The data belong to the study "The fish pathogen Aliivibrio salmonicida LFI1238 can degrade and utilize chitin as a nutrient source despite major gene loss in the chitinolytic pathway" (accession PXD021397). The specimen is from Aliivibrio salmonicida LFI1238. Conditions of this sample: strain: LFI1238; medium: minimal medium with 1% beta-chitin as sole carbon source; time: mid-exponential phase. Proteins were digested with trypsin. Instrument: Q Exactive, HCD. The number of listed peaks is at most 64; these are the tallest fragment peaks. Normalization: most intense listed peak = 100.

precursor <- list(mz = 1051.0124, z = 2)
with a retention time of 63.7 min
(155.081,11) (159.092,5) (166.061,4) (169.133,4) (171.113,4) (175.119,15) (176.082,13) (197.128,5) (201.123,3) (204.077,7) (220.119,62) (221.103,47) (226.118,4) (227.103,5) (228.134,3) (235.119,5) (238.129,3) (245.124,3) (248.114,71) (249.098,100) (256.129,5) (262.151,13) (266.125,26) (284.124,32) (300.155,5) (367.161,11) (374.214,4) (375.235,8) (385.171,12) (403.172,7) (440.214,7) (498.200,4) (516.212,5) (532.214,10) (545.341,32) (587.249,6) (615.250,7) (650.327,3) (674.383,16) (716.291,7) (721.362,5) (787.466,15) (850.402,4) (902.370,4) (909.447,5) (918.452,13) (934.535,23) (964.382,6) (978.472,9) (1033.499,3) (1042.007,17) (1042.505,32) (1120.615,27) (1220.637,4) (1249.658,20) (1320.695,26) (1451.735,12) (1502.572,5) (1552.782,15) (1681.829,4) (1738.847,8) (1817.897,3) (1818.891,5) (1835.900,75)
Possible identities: {"QHPGETMAEWFIEGLLSR": 0.99}
Molecular formula: C94H141N25O28S
Theoretical neutral mass: 2100.0099 Da
Backbone bonds with an ion: 15 of 17
From protein: Zinc carboxypeptidase (VSAL_II0079, B6EQ65)
Neutral mass: 2100.010 Da
Assignments: y1 (175.119), y2 (262.151), y3 (375.235), y5 (545.341), y6 (674.383), y7 (787.466), y8 (934.535), y9 (1120.615), y10 (1249.658), y11 (1320.695), y12 (1451.735), y13 (1552.782), y14 (1681.829), y15 (1738.847), y16 (1835.900), y16^2 (918.452), b2 (266.125), y2-17 (245.124), y16-18 (1817.897), y16-18^2 (909.447), y17-17^2 (978.472), b2-18 (248.114), b2-17 (249.098), b4-17 (403.172), b5-17 (532.214), b9-17 (964.382), a2 (238.129), prec-18^2 (1042.007), prec-17^2 (1042.505), internal PG (155.081), internal GL (171.113), internal LS (201.123), internal HP (235.119), internal PGE (284.124), internal IEG (300.155), internal PGET (385.171), internal PGETM (516.212), internal PGETMA (587.249), imm W (159.092), y16-18 iso1 (1818.891)